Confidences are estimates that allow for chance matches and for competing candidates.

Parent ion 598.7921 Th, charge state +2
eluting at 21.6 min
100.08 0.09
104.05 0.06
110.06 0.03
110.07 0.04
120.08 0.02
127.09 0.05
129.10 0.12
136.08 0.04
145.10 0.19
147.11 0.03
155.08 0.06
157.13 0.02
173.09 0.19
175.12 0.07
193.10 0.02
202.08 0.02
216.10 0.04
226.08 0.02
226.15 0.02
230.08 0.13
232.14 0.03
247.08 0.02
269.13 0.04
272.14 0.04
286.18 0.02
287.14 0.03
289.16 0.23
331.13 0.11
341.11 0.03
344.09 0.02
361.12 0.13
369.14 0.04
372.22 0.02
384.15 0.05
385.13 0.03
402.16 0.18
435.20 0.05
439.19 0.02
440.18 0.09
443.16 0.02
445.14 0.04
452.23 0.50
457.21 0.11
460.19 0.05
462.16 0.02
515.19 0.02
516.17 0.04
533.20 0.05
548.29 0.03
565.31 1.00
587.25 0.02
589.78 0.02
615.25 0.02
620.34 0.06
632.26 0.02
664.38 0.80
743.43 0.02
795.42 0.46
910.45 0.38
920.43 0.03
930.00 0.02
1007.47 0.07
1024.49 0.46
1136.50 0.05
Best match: ATNDMVLYGGR
Reliability: near certain, 99%
Modifications: none | Elemental formula: C50H81N15O17S | Mass error: +3.4 ppm | Backbone bonds with an ion: 9 of 10 | Organism: Methanococcus maripaludis | Measured neutral mass: 1195.570 Da
Marked peaks:
ion	m/z
imm(M)	104.05
imm(Y)	136.08
a2	145.10
b2-H2O	155.08
b2	173.09
y1	175.12
ND-CO internal	202.08
TN internal	216.10
ND internal	230.08
y2	232.14
DM internal	247.08
b3-H2O	269.13
y3-NH3	272.14
b3	287.14
y3	289.16
TND internal	331.13
NDM internal	361.12
b4-H2O	384.15
b4-NH3	385.13
b4	402.16
y4-NH3	435.20
y4	452.23
NDMV internal	460.19
TNDM internal	462.16
b5-NH3	516.17
b5	533.20
y5-NH3	548.29
y5	565.31
b6-NH3	615.25
y6	664.38
y7	795.42
y8	910.45
y9-NH3	1007.47
y9	1024.49

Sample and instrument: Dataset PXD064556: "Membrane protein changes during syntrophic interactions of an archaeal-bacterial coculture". Species in the dataset: Nitratidesulfovibrio vulgaris str. Hildenborough and Methanococcus maripaludis S2. Recorded for this sample: treatment: monoculture; material: whole cells; medium: CCMA medium, anaerobic, 37 °C; time: stationary phase. Digestion protease: trypsin. Measured on Orbitrap Exploris 480 (HCD).